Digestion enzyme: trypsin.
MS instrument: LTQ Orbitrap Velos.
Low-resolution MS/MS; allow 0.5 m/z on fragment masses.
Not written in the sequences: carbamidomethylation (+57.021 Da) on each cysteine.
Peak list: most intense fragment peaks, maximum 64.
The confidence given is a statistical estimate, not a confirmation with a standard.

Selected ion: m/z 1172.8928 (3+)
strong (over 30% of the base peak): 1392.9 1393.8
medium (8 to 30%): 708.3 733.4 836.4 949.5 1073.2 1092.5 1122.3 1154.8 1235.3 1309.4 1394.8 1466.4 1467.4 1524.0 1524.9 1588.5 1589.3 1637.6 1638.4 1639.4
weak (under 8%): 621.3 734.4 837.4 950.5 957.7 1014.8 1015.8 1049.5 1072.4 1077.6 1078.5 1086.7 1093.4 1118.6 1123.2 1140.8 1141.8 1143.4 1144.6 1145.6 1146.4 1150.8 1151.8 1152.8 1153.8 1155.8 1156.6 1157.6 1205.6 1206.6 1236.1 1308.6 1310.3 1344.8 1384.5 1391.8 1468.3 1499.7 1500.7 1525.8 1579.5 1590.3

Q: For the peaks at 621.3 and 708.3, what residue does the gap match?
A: Gap: 87.0 | Match: serine (S) | Residue mass: 87.0

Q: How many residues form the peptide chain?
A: Residues: 30.

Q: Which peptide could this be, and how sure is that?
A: IEVEDFPAFILVDDKGNDFFQQIQSSQCAR 99%

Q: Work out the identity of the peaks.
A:
621.3	y5
708.3	y6
733.4	b6
734.4	b6 isotope
836.4	y7
837.4	y7 isotope
949.5	y8
950.5	y8 isotope
957.7	y16++
1072.4	y18++
1077.6	y9
1078.5	y9 isotope
1092.5	y28+++
1122.3	y19++
1205.6	y10
1206.6	y10 isotope
1235.3	y21++
1308.6	y22++
1392.9	y24++
1466.4	y25++
1499.7	y12
1524.0	y26++
1588.5	y27++
1637.6	y28++

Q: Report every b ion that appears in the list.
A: b6.

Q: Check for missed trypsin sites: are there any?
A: The enzyme failed to cut after K15, giving a count of 1.

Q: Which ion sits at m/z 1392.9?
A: The peak at m/z 1392.9 is assigned to y24++, which represents the last 24 residues (PAFILVDDKGNDFFQQIQSSQCAR), charge 2+.